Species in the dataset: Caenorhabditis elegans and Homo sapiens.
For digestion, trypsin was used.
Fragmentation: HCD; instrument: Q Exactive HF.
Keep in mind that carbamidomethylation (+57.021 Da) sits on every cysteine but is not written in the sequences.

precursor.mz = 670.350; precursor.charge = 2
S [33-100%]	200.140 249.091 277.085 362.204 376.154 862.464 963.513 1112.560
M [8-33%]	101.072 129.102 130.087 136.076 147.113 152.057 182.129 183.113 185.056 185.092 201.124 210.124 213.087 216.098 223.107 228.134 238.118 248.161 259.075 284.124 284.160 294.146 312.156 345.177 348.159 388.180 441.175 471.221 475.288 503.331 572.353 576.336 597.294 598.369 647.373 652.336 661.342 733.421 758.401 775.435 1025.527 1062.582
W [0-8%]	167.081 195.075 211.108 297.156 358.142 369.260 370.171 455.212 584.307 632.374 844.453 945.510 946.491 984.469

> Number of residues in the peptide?
11 residues long.

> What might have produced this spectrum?
QVSYETESLRK (99%)

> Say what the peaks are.
147.113 = y1; 503.331 = y4; 632.374 = y5; 733.421 = y6; 862.464 = y7; 1025.527 = y8; 1112.560 = y9; 228.134 = b2; 597.294 = b10++; 129.102 = y1-H2O; 130.087 = y1-NH3; 844.453 = y7-H2O; 210.124 = b2-H2O; 211.108 = b2-NH3; 297.156 = b3-H2O; 101.072 = a1; 200.140 = a2; 661.342 = precursor-H2O++; 136.076 = Y immonium
Likely interfering peptide: M(ox)EVTSQATINTK/2 at m/z 669.83, with 248.161 = y2; 277.085 = b2; 362.204 = y3; 376.154 = b3; 475.288 = y4; 576.336 = y5; 647.373 = y6; 775.435 = y7; 963.513 = y9; 1062.582 = y10